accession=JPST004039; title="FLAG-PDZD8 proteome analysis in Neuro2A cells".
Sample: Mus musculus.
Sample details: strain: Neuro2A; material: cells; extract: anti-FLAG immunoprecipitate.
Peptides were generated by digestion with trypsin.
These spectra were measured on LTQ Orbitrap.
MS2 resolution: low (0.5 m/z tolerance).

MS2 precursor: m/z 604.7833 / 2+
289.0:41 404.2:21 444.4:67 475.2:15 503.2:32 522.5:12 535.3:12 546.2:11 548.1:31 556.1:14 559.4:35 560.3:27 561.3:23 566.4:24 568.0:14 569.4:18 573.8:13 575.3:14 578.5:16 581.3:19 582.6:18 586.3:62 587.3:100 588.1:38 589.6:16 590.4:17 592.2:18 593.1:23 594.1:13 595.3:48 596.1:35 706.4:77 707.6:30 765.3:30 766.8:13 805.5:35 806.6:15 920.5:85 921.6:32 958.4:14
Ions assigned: 920.5: y8 | 706.4: y6 | 444.4: y4 | 595.3: precursor-H2O^2+ | 289.0: b2 | 559.4: y5 | 805.5: y7 | 921.6: y8 isotope | 503.2: b4 | 548.1: y9^2+ | 765.3: b6 | 707.6: y6 isotope | 404.2: b3 | 475.2: a4 | 806.6: y7 isotope
Proposed peptide: NC[+71.0371]DVFDPVTK
Probability correct: 90%
PTMs: propionamide on C2; Calculated mass: 1207.5543 Da; Intensity explained: 50%; Cleavages seen: 6 of 9; Protein match: Influenza virus NS1A-binding protein homolog (Ivns1abp, Q920Q8); Position in protein: 481-490; Measured neutral mass: 1207.552 Da